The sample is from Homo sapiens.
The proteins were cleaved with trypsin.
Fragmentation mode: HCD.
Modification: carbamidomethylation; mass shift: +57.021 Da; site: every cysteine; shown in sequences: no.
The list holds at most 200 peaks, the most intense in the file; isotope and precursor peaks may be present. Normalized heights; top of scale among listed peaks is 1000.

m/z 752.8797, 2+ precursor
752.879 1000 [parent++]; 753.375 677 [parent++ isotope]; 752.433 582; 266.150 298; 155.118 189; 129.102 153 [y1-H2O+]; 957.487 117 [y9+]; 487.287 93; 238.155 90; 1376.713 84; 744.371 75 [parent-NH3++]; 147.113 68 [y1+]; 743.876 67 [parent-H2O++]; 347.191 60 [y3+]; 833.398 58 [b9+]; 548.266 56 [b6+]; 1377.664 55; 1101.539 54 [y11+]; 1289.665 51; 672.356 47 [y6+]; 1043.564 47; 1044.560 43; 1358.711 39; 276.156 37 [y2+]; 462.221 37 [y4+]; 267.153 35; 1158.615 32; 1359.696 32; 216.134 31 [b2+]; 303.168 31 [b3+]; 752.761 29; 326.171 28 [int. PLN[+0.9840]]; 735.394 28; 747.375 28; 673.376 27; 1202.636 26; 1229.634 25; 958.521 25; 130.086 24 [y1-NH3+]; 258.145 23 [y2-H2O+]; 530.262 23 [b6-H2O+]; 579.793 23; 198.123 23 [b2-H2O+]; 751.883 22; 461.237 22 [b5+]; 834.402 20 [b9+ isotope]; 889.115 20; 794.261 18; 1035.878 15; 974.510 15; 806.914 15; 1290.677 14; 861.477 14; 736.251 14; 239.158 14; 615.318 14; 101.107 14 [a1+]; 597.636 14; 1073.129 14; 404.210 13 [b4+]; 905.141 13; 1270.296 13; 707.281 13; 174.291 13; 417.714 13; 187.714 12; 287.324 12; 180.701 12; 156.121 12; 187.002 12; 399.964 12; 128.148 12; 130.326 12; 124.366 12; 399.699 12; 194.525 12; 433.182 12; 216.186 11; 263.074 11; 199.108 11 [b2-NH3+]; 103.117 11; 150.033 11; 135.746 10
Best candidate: KSSTGSPTSPLN[+0.9840]AEK - firm
Monoisotopic mass: 1503.7417 Da
Precursor error: +2.1 ppm
Intensity explained: 54%
From protein: Myosin light chain kinase, smooth muscle (MYLK, Q15746)
Organism: Homo sapiens
Neutral mass: 1503.745 Da
Stretches of unproven order: K1-S2, P7-S9, P10-L11